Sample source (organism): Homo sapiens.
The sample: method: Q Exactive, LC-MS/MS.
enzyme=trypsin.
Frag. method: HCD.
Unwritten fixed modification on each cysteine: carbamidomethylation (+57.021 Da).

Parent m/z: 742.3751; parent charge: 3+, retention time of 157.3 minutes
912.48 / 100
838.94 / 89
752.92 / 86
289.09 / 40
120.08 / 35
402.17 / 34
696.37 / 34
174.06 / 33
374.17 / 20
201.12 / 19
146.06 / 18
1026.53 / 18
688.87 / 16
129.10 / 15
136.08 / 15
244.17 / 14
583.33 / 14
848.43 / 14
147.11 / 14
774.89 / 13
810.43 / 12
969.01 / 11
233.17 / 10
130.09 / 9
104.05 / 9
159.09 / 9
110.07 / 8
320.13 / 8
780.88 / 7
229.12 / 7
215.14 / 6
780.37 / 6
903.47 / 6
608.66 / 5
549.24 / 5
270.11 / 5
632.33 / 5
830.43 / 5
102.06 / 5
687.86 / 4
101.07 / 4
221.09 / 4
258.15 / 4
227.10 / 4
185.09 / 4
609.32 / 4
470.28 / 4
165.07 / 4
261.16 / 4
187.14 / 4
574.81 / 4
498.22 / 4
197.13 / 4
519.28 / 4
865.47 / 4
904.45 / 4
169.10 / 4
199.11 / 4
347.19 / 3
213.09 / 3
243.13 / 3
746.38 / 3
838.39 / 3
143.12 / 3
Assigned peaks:
- 147.11: y1 +K
- 470.28: y9++
- 583.33: y11++ +PE
- 696.37: y13++ +PE
- 752.92: y14++ +L
- 810.43: y15++ +D
- 838.94: y16++ +G
- 912.48: y17++ +F
- 969.01: y18++ +L
- 1026.53: y19++ +D
- 174.06: b1 +(+42.01)-M
- 289.09: b2 +D
- 402.17: b3 +L
- 549.24: b4 +F
- 129.10: y1-H2O
- 130.09: y1-NH3
- 258.15: y3-NH3
- 574.81: y11-NH3++
- 687.86: y13-NH3++
- 830.43: y16-NH3++
- 903.47: y17-H2O++
- 146.06: a1
- 374.17: a3
- 169.10: internal-PA
- 185.09: internal-SP
- 199.11: internal-PE-CO
- 201.12: internal-DL-CO
- 227.10: internal-PE
- 229.12: internal-DL
- 233.17: internal-LF-CO
- 261.16: internal-LF
- 320.13: internal-FGD
- 102.06: E immonium
- 104.05: M immonium
- 120.08: F immonium
First choice: (+42.01)-MDLFGDLPEPERSPRPAAGK
Confidence: 99%
Next best: none
Molecular formula: C97H153N27O31S | Theoretical neutral mass: 2224.0947 Da | Mass error: +4.0 ppm | Bond coverage: 10 of 19 | Protein's organism: Homo sapiens | Observed mass: 2224.103 Da | Order not fixed by the main ion series: P8-E9, P10-E11, R12-G19